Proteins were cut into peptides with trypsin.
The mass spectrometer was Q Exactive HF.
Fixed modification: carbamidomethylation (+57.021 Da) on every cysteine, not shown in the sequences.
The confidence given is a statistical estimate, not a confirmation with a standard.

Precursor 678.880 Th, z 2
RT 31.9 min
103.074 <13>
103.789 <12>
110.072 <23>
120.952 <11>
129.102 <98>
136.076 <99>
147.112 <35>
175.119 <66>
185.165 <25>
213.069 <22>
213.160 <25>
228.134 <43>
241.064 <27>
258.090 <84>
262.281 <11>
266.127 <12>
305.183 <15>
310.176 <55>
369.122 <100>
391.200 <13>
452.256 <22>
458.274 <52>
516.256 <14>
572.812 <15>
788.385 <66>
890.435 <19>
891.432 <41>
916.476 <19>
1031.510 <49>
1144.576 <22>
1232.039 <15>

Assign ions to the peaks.
175.119: y1
458.274: y4
788.385: y7
916.476: y8
1031.510: y9
516.256: y9++
1144.576: y10
572.812: y10++
213.160: b2
185.165: a2

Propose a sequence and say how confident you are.
VLLDKSNEPSVR
Match confidence: high, 99%
Competing matches: none close

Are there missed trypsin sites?
Cleavage was missed after K5, for a total of 1.

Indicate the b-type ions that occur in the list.
b2.